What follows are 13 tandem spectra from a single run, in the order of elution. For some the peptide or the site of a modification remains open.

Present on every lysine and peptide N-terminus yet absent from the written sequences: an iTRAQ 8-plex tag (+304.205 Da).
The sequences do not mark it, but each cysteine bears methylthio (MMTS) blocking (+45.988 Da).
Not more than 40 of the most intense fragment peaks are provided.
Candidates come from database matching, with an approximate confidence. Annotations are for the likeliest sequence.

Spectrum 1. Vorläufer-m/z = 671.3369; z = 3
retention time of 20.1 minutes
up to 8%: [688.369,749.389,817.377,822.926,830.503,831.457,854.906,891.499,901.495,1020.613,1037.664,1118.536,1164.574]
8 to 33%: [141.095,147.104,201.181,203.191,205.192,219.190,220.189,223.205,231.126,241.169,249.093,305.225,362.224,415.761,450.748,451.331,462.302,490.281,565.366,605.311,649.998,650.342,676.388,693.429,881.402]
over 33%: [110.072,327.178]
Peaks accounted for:
565.366: y(2) +NK
693.429: y(3) +Q
605.311: b(3) +GQD
881.402: b(5) +M(ox)E
676.388: y(3)-NH3
817.377: y(11)-NH3++
462.302: a(2)
110.072: Imm-H
Peptide matches: {"GQDM(ox)ETEAHQNK": 0.90}

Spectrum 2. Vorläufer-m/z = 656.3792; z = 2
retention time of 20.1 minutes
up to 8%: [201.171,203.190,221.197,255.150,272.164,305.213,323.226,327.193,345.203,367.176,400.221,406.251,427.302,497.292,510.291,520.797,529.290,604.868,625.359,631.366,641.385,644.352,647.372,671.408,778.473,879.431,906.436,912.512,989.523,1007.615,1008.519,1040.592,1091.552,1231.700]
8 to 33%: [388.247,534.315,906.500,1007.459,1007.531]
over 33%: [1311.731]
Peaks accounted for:
641.385: y(5)
906.500: y(7) +QH
534.315: b(2) +TQ
912.512: b(5) +HIQ
1040.592: b(6) +Q
520.797: b(6)++
255.150: y(2)-NH3
647.372: prec-H2O++
305.213: whole tag
Peptide matches: {"TQHIQQPR": 0.90}

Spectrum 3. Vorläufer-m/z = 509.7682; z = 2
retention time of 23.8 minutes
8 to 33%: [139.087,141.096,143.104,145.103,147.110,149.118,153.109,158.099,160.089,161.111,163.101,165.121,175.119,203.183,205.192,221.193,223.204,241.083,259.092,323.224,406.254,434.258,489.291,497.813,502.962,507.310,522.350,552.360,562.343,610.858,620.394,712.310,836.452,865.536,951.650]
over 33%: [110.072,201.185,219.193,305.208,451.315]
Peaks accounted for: -
Peptide matches: not identified

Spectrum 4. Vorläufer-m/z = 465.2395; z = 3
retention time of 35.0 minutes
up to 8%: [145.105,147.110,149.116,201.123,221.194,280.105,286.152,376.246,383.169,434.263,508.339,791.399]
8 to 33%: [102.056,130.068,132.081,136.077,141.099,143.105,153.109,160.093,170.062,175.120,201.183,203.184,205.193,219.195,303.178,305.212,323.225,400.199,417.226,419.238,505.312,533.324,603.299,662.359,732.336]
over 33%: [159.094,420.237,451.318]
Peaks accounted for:
175.120: y(1) +R
303.178: y(2) +Q
417.226: y(3) +N
603.299: y(4) +W
732.336: y(5) +E
420.237: b(1) +D
533.324: b(2) +L
662.359: b(3) +E
791.399: b(4) +E
286.152: y(2)-NH3
400.199: y(3)-NH3
102.056: Imm-E
159.094: Imm-W
305.212: whole tag
Peptide matches: {"DLEEWNQR": 0.99}

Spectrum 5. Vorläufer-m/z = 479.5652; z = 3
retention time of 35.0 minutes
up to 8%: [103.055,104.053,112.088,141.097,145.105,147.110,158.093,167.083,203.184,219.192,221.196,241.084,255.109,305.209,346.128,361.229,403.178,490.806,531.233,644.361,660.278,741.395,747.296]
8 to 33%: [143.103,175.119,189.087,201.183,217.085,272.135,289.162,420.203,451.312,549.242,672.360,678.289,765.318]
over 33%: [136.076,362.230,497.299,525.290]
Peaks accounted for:
175.119: y(1) +R
289.162: y(2) +N
420.203: y(3) +M
549.242: y(4) +E
678.289: y(5) +E
765.318: y(6) +S
362.230: b(1) +G
525.290: b(2) +Y
672.360: b(3) +F
158.093: y(1)-NH3
272.135: y(2)-NH3
403.178: y(3)-NH3
531.233: y(4)-H2O
660.278: y(5)-H2O
747.296: y(6)-H2O
741.395: b(4)-H2O
497.299: a(2)
644.361: a(3)
104.053: Imm-M
136.076: Imm-Y
Peptide matches: {"GYFSEEMNR": 0.99}

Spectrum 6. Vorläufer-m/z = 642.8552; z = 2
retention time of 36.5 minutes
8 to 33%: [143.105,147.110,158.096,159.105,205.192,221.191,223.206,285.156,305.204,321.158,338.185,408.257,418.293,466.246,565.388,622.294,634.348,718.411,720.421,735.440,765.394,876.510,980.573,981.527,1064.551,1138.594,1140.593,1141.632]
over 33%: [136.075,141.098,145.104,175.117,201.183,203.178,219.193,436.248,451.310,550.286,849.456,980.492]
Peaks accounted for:
175.117: y(1) +R
338.185: y(2) +Y
466.246: y(4) +GA
849.456: y(8)
436.248: b(1) +M
550.286: b(2) +N
321.158: y(2)-NH3
408.257: a(1)
634.348: prec-NH3++
285.156: internal NLG
136.075: Imm-Y
Peptide matches: {"MNLGVGAYR": 0.95}

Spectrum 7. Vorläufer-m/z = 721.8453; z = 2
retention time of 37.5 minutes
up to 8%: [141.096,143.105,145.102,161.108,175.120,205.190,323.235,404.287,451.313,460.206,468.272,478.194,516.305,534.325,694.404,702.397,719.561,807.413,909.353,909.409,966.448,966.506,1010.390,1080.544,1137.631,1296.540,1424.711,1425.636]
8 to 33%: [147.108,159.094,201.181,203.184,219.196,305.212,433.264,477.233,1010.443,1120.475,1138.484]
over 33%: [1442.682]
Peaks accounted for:
175.120: y(1) +R
477.233: y(4) +NMG
909.353: y(7) +WMD
433.264: b(1) +Q
534.325: b(2) +T
966.448: b(5) +WMD
460.206: y(4)-NH3
516.305: b(2)-H2O
702.397: b(3)-H2O
1442.682: prec
159.094: Imm-W
305.212: whole tag
Peptide matches: {"QTWMDNMGR": 0.90}

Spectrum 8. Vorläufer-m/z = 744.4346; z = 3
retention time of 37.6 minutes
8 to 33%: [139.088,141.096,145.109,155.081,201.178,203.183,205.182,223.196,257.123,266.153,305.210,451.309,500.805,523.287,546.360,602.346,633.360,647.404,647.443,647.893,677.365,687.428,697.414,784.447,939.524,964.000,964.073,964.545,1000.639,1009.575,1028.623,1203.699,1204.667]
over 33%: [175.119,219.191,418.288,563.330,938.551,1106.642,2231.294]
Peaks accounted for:
175.119: y(1) +R
687.428: y(6)
938.551: y(9) +PGP
1009.575: y(10) +A
1106.642: y(11) +P
1203.699: y(12) +P
602.346: y(12)++
546.360: b(2) +LQ
1028.623: b(7)
563.330: b(8)++ +P
266.153: internal APP
Peptide matches: {"LQSRPAAPPAPGPGQLTLR": 0.90}

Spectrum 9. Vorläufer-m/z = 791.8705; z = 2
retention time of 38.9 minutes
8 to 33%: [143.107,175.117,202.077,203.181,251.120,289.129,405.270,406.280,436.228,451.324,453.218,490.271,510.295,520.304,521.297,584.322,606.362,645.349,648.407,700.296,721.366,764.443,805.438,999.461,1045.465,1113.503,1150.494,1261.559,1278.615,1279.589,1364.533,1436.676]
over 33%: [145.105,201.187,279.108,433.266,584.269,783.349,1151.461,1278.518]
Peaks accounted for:
175.117: y(1) +R
453.218: y(3) +FM
584.269: y(4) +M
433.266: b(1) +Q
520.304: b(2) +S
721.366: b(4) +NS
999.461: b(6) +YD
289.129: y(2)-NH3
1113.503: b(7)-NH3
405.270: a(1)
606.362: a(3)
783.349: prec-NH3++
Peptide matches: {"QSNSYDMFMR": 0.98}

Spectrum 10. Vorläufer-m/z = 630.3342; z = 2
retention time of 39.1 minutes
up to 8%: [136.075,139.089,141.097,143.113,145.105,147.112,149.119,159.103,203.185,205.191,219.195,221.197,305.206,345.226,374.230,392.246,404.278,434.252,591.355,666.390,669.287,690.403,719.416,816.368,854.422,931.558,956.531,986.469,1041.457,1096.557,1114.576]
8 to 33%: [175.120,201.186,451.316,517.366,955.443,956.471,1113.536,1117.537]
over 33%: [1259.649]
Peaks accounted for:
175.120: y(1) +R
345.226: y(3) +AV
591.355: y(5) +FV
719.416: y(6) +Q
392.246: b(1) +S
669.287: b(3) +CQ
816.368: b(4) +F
986.469: b(6) +VA
1259.649: prec
Peptide matches: {"SCQFVAVR": 0.90}

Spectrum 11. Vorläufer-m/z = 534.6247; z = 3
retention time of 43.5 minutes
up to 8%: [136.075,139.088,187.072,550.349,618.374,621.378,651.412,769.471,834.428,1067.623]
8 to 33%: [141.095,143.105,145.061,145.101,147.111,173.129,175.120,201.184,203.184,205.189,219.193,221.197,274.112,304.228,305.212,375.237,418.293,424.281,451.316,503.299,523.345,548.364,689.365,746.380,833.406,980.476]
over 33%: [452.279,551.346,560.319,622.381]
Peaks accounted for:
175.120: y(1) +R
375.237: y(3) +SL
503.299: y(4) +Q
560.319: y(5) +G
689.365: y(6) +E
746.380: y(7) +G
833.406: y(8) +S
980.476: y(9) +F
452.279: b(1) +F
551.346: b(2) +V
622.381: b(3) +A
424.281: a(1)
523.345: a(2)
145.061: internal SG
187.072: internal GE
305.212: whole tag
Peptide matches: {"FVAFSGEGQSLR": 0.99}

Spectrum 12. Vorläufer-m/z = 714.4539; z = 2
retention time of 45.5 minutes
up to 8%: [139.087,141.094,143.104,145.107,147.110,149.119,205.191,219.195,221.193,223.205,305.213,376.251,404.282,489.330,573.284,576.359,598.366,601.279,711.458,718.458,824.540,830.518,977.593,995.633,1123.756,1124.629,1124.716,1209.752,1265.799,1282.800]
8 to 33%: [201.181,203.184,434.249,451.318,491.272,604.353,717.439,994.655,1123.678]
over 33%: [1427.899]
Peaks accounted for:
451.318: y(1) +K
711.458: y(3) +LF
824.540: y(4) +I
994.655: y(6) +GI
434.249: b(1) +E
491.272: b(2) +G
604.353: b(3) +I
717.439: b(4) +I
830.518: b(5) +L
977.593: b(6) +F
576.359: a(3)
1427.899: prec
Peptide matches: {"EGIILFK": 0.98}

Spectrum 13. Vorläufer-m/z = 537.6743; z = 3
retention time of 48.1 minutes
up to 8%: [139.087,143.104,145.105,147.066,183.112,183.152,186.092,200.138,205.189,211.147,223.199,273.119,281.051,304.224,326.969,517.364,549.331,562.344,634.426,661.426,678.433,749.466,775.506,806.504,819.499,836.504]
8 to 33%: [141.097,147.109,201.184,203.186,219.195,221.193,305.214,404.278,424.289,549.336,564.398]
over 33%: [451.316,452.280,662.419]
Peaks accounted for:
451.316: y(1) +K
564.398: y(2) +I
678.433: y(3) +N
836.504: y(5) +SA
452.280: b(1) +F
549.336: b(2) +P
662.419: b(3) +I
775.506: b(4) +L
661.426: y(3)-NH3
819.499: y(5)-NH3
424.289: a(1)
634.426: a(3)
273.119: internal SAN
305.214: whole tag
Peptide matches: {"FPILSANIK": 0.99}

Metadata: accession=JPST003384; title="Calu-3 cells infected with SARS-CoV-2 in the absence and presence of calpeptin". The biological source of the sample is Homo sapiens. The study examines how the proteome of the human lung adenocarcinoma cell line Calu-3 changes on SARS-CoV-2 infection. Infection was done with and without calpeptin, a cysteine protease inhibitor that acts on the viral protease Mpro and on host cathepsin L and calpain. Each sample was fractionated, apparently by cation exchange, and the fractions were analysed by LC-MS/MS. Sample details: strain: Calu-3; material: cells. The protease here was trypsin. The peptides were measured on TripleTOF 5600.